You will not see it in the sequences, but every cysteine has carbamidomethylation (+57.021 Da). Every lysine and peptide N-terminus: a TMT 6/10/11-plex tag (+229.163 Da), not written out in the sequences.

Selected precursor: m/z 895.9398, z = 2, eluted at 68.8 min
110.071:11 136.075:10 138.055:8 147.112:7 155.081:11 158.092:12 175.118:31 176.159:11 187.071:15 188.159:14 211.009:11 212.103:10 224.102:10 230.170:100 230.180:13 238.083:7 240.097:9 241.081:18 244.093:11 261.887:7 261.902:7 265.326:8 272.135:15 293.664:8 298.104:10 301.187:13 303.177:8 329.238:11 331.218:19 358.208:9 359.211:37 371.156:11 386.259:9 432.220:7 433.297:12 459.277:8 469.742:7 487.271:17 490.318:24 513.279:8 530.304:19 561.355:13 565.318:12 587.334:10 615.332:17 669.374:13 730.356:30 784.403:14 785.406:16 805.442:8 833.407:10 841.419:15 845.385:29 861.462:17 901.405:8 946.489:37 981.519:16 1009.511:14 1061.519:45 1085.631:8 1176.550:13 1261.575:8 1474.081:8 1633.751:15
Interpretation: EQQN[Deamidated]DISSELQNR - firm
Mods: deamidation on N4
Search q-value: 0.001
Annotated peaks: {"175.118": "y1", "530.304": "y4", "833.407": "y7", "946.489": "y8", "1061.519": "y9", "1176.550": "y10", "359.211": "b1", "487.271": "b2", "615.332": "b3", "730.356": "b4", "845.385": "b5", "1261.575": "b9", "158.092": "y1-NH3", "272.135": "y2-NH3", "513.279": "y4-NH3", "331.218": "a1", "459.277": "a2", "587.334": "a3", "230.170": "tag ion"}

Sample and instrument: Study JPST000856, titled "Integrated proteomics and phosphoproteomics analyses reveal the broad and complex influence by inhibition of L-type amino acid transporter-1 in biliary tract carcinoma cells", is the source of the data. Origin (species): Homo sapiens. Sample conditions: strain: KKU-100; material: biliary tract cancer cells; extract: whole proteome. The protein sample was treated with trypsin for digestion. The peptides were measured on Q Exactive.